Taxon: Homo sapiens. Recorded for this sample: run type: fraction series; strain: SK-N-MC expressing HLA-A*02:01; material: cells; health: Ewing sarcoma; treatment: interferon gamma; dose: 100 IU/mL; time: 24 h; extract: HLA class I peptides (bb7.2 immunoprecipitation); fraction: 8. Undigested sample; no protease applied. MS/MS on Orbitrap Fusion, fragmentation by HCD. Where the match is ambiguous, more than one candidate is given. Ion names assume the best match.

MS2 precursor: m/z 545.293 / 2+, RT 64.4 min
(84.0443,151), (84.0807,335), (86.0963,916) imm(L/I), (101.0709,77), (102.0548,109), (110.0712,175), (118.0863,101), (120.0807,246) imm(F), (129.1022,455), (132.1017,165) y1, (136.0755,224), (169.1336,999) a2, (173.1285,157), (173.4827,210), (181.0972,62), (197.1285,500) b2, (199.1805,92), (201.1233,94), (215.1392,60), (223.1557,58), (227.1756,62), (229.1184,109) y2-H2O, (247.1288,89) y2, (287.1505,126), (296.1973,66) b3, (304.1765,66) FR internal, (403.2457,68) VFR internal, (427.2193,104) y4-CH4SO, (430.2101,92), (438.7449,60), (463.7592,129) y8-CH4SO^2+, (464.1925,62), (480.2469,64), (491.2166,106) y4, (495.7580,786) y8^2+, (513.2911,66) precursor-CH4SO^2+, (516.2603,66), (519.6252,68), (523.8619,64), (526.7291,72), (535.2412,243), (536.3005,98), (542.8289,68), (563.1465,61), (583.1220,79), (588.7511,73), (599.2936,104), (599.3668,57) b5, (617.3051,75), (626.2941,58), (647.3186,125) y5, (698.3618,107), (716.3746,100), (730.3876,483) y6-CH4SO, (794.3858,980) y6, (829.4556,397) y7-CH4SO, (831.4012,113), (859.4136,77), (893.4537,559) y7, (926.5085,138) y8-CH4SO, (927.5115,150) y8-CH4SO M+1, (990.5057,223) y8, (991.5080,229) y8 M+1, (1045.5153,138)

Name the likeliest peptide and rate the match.
VPVFRPM[Oxidation]DL
Conf.: almost certain, 99%

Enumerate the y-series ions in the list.
y1, y2, y4, y5, y6, y7 and y8.